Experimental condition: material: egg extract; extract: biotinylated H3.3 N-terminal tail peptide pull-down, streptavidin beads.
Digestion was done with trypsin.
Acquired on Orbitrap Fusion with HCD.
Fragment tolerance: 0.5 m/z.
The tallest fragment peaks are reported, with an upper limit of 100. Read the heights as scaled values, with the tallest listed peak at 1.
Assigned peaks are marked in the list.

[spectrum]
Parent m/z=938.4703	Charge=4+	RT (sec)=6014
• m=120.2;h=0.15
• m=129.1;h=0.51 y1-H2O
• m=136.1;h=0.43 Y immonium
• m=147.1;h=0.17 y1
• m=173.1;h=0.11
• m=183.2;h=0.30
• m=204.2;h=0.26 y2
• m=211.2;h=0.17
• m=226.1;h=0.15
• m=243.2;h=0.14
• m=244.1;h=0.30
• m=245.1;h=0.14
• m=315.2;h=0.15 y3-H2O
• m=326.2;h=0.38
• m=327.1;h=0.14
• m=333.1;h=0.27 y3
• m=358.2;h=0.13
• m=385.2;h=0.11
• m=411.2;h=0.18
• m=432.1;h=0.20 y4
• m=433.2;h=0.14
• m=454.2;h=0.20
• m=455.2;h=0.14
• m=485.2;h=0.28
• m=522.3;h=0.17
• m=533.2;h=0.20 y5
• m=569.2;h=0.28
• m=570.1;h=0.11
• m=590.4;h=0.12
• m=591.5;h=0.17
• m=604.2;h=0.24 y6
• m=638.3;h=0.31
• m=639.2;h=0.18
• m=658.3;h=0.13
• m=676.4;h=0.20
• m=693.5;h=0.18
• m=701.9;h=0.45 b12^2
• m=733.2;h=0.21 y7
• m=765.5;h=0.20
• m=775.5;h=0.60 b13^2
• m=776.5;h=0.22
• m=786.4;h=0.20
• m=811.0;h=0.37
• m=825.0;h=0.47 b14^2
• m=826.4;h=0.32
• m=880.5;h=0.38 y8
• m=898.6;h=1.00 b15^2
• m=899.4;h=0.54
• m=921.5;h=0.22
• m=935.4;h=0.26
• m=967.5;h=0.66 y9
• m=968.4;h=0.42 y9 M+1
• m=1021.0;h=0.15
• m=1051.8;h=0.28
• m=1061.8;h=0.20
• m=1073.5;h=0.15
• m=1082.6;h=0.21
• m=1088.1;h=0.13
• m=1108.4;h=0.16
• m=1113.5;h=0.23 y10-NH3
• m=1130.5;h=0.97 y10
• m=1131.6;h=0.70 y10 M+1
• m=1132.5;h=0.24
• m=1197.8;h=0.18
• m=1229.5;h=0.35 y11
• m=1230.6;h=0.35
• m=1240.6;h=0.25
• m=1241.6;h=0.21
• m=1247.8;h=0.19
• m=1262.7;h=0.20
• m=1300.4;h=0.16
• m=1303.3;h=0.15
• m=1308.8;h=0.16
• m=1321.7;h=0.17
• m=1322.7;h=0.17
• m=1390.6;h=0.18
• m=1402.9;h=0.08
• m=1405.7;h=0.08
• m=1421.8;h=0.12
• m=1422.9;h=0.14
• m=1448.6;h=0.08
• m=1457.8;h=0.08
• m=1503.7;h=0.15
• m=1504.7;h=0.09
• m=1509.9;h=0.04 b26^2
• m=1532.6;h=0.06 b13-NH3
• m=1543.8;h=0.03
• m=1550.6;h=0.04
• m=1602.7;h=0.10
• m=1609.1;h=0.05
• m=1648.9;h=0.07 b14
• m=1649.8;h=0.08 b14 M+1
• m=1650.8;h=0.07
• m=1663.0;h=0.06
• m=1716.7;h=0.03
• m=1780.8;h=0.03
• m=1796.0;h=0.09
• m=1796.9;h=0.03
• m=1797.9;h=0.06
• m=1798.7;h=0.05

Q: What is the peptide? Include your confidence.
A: YKNTEEKPIEAVFVFPLDQDSAVYSFEATVEGK
ID confidence: 99%

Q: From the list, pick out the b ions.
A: b12, b13, b14, b15 and b26.

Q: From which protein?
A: MGC83495 protein (vwa5a.2.L, Q6IND5), residues 40 to 72; the same sequence is also encoded elsewhere (other genes: 2).

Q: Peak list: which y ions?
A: y1, y2, y3, y4, y5, y6, y7, y8, y9, y10 and y11.